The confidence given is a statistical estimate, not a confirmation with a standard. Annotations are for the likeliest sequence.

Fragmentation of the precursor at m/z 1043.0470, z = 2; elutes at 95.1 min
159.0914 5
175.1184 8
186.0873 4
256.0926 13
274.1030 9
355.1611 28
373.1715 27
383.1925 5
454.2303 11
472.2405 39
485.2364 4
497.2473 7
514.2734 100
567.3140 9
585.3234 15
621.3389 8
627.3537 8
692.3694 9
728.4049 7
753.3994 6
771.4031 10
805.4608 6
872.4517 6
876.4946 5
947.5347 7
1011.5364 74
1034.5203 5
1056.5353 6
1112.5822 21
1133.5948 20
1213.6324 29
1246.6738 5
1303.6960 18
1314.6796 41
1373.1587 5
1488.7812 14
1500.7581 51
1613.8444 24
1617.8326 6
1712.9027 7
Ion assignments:
y4: 514.2734
y8: 1011.5364
y12: 1500.7581
y11: 1314.6796
b5: 472.2405
y10: 1213.6324
b4-H2O: 355.1611
b4: 373.1715
y13: 1613.8444
y9: 1112.5822
b6: 585.3234
b3-H2O: 256.0926
b5-H2O: 454.2303
b7: 771.4031
b3: 274.1030
b6-H2O: 567.3140
y5: 627.3537
y1: 175.1184
y4-NH3: 497.2473
y6: 728.4049
y14: 1712.9027
b8: 872.4517
b7-H2O: 753.3994
b10-H2O: 1056.5353
p-NH3²⁺: 1034.5203
imm W: 159.0914
Rank 1: DASVVIWTTTPWTIPQNR, 0.90
Share of listed intensity explained: 83%; Bonds covered: 12 of 17; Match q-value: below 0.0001; From protein: Isoleucine--tRNA ligase (ileS, A1B835); Protein positions: 252-269; Measured neutral mass: 2084.079 Da
Another precursor seems to contribute: IGLGGAEGQGLGEAALAGFIER (2+, m/z 1043.55): y5 621.3389, y6 692.3694, y7 805.4608, y8 876.4946, y9 947.5347, y11 1133.5948, y12 1246.6738, y13 1303.6960, y15 1488.7812, y16 1617.8326

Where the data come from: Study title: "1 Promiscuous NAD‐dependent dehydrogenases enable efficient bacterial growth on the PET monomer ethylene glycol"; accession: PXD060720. Organism of origin: Paracoccus denitrificans SD1. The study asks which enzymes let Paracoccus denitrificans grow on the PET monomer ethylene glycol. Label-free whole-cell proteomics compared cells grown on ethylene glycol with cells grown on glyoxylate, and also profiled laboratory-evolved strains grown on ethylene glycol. Sample conditions: material: cells. The sample was digested using trypsin. Spectra were acquired by HCD fragmentation; the instrument was Orbitrap Exploris 480.